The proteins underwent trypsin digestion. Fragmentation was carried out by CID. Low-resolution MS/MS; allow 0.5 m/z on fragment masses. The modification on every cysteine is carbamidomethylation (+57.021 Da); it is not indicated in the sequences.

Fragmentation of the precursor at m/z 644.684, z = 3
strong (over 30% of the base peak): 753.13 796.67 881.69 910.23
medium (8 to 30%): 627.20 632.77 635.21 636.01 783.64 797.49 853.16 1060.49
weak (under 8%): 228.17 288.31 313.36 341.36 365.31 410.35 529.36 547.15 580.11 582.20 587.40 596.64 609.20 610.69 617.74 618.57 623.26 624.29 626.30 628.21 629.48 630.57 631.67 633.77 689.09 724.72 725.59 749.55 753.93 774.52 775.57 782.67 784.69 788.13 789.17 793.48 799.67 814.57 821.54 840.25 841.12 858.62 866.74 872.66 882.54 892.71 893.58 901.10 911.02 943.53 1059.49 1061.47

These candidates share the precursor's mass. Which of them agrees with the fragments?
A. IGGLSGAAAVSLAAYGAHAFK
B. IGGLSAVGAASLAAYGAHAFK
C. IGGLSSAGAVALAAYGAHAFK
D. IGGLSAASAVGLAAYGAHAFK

A, IGGLSGAAAVSLAAYGAHAFK.

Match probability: 99%
Annotated peaks:
b3	228.17
b4	341.36
y3	365.31
b8	627.20
b8 iso1	628.21
y14(2+)	689.09
y16(2+)	753.13
y7	793.48
y17(2+)	796.67
y18(2+)	853.16
y19(2+)	881.69
y20(2+)	910.23